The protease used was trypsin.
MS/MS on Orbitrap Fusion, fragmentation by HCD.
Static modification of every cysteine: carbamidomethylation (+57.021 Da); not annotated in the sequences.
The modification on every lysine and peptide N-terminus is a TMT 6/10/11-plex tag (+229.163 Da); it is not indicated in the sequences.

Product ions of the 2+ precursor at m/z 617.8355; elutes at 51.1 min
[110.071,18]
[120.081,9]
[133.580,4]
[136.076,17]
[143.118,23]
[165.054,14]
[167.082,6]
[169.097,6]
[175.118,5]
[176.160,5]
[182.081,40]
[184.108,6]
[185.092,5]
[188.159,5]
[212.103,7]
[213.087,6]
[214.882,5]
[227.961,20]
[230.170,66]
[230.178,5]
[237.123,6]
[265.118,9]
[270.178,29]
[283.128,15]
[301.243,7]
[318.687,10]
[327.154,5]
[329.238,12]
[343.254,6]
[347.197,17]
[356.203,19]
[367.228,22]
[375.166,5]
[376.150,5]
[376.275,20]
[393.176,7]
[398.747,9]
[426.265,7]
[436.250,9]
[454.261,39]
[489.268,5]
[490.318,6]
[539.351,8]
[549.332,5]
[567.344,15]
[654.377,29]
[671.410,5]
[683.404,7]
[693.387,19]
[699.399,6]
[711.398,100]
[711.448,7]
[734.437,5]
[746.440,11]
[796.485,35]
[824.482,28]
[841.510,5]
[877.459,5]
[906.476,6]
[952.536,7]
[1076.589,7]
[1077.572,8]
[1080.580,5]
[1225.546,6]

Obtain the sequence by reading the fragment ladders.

Neutral precursor mass: 1233.656 Da, from m/z 617.8355 at charge 2+.

b ladder, read from the N-terminal end, beginning with a proton (1.007):
b1 367.228: +366.221 = H with the terminal +229.16
b2 454.261: +87.033 = S
b3 567.344: +113.083 = L/I
b4 654.377: +87.033 = S
b5 711.398: +57.021 = G
b6 824.482: +113.084 = L/I
b7 952.536: +128.054 = Q
Spacing between the final b ion and MH+ minus water: 264.12 = a gap that may be T + Y (this step gives no order)

Combined: HSLSGLQ[264.12]. These steps give only the mass of each gap. Read L as L or I.

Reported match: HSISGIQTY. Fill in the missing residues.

264.12: TY, 264.111 by calculation
The peptide's calculated mass is 1233.656 Da.

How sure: 99%
Peaks accounted for:
182.081,y1+
283.128,y2+
367.228,b1+
454.261,b2+
567.344,b3+
654.377,b4+
711.398,b5+
356.203,b5++
824.482,b6+
952.536,b7+
265.118,y2-H2O+
393.176,y3-H2O+
436.250,b2-H2O+
549.332,b3-H2O+
318.687,b4-H2O++
693.387,b5-H2O+
347.197,b5-H2O++
426.265,a2+
539.351,a3+
683.404,a5+
796.485,a6+
110.071,H immonium
136.076,Y immonium
230.170,whole tag